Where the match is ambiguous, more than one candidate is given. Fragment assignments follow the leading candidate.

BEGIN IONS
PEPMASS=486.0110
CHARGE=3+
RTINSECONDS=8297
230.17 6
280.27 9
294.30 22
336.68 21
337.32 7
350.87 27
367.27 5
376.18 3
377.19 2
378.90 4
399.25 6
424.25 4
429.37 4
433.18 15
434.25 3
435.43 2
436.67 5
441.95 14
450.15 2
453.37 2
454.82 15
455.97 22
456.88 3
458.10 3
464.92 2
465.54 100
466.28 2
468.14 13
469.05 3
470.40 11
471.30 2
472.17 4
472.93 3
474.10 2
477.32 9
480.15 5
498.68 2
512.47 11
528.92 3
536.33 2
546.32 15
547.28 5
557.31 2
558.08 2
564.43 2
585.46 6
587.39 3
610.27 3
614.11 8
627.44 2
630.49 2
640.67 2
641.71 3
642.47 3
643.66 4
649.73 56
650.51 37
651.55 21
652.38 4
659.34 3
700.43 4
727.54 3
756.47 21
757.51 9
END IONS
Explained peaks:
b1^2	294.30
b2^2	350.87
y1	376.18
y2	433.18
y2 M+1	434.25
b4^2	455.97
b5^2	512.47
y3	546.32
y3 M+1	547.28
b1	587.39
y4	659.34
b2	700.43
y5	756.47
y5 M+1	757.51
Interpretation: (+229.16)-K(+229.16)IPLLGK(+229.16)
Assignment confidence: near certain, 98%
Not ruled out: none in contention
Formula: C61[13C]12H129N12[15N]3O14
Calculated mass: 1455.0157 Da
Precursor error: -3.1 ppm
Share of listed intensity explained: 27%
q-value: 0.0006
Termini: one end was not made by the enzyme
Residues whose order the peaks leave open: none

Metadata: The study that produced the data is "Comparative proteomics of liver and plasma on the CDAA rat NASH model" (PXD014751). Organism: Rattus norvegicus. Experimental condition: strain: Han Wistar (RjHan:WI); time: 12 weeks on diet; diet: CDAA and CSAA animals mixed in one TMT plex. Peptides were produced with trypsin as the protease. The fragmentation method was CID, and the measurements were made on Orbitrap Fusion Lumos. Fragment masses are of low resolution, good to about 0.5 m/z.